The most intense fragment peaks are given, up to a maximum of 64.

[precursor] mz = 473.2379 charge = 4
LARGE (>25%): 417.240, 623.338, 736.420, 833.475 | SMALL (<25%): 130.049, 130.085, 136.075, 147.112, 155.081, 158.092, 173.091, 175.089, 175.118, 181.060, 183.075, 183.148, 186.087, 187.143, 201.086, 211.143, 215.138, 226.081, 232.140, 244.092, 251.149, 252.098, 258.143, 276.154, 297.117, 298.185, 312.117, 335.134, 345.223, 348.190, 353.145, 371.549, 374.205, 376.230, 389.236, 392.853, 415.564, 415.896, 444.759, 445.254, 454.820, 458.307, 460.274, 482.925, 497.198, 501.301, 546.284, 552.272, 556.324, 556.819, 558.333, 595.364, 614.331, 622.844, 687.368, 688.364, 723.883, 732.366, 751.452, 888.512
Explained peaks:
* 158.09 = y1-NH3
* 173.09 = a2
* 175.12 = y1
* 183.08 = b2-H2O
* 201.09 = b2
* 232.14 = y2
* 298.19 = y5++
* 312.12 = b3-H2O
* 345.22 = y3
* 376.23 = y7++
* 415.56 = y11+++
* 415.90 = y11+++ isotope
* 444.76 = y8++
* 458.31 = y4
* 482.93 = y13+++
* 497.20 = b5-H2O
* 501.30 = y9++
* 556.82 = y10-NH3++
* 595.36 = y5
* 614.33 = y11-NH3++
* 622.84 = y11++
* 688.36 = y12++
* 723.88 = y13++
* 751.45 = y7
* 888.51 = y8
Match: EAENAMDQLHGVHLLGR
Chance of being right: 0.99
Precursor mass error: +0.6 ppm
Intensity explained: 25%
Source protein: Multiple RNA-binding domain-containing protein 1 (MRD1, Q06106)
Protein's organism: Saccharomyces cerevisiae
Likely interfering peptide: LPLYALEK, 2+, precursor 473.78. Ions: y1 147.11, b2 211.14, y2 276.15, y3 389.24, y4 460.27, y5 623.34, y6 736.42, y7 833.48

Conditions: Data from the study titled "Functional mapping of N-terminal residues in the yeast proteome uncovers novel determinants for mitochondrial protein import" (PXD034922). The sample was obtained from Saccharomyces cerevisiae. Sample details: strain: BY4741; material: cells; genotype: NAT3-protein A tagged; treatment: bait Nat3p (NatB); extract: IgG affinity purification of translating ribosomes (sel-TRAP). Proteolytic enzyme: trypsin. Fragment spectra were generated by HCD and measured on Q Exactive.